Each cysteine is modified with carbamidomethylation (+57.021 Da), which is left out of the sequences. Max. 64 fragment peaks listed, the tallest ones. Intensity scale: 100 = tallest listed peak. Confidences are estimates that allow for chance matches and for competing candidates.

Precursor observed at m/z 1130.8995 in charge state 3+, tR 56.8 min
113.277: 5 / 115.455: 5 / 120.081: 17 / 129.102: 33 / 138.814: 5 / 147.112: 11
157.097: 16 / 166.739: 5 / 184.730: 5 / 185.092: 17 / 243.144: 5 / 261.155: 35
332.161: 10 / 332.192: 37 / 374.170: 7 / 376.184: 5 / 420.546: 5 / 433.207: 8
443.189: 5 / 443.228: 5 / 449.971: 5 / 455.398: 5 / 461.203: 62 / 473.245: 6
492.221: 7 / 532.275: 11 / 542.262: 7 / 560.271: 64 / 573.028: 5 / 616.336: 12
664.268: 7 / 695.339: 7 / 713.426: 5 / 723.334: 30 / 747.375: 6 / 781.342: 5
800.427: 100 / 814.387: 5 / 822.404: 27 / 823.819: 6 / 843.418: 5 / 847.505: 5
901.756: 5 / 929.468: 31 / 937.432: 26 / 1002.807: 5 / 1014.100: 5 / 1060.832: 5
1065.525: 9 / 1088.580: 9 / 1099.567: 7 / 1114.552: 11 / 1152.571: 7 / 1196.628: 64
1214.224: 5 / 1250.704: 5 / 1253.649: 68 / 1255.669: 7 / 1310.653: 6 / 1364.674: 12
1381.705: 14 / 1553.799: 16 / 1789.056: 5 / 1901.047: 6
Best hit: SPFEVYVDKSQGDASKVTAQGPGLEPSGNIANK (high)
Formula: C147H232N40O52
Precursor error: +0.8 ppm
Bond coverage: 19 of 32
From protein: Filamin-A (FLNA, P21333)
Protein positions: 368-400
Species: Homo sapiens
Neutral mass: 3389.677 Da
Fragment matches:
800.427	y8
1253.649	y13
1196.628	y12
560.271	b5
461.203	b4
332.192	y3
261.155	y2
129.102	y1-H2O
929.468	y9
723.334	b6
822.404	b7
937.432	b8
120.081	imm(F)
185.092	b2
1553.799	y16
157.097	a2
1381.705	y14
616.336	y6
1364.674	y14-NH3
532.275	a5
147.112	y1
332.161	b3
1065.525	b9
433.207	a4
542.262	b5-H2O
695.339	a6
1099.567	y11
374.170	internal PFE
243.144	y2-H2O
443.189	b4-H2O
376.184	internal FEV

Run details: The sample is from Homo sapiens. Conditions of this sample: clinical group: histologically normal; time: adult; material: CD8+ T cells; extract: basic reversed-phase peptide fractionation; method: basic reversed-phase fractionation, LTQ Orbitrap Velos; fraction: 20. Protease used: trypsin. Frag. method: HCD.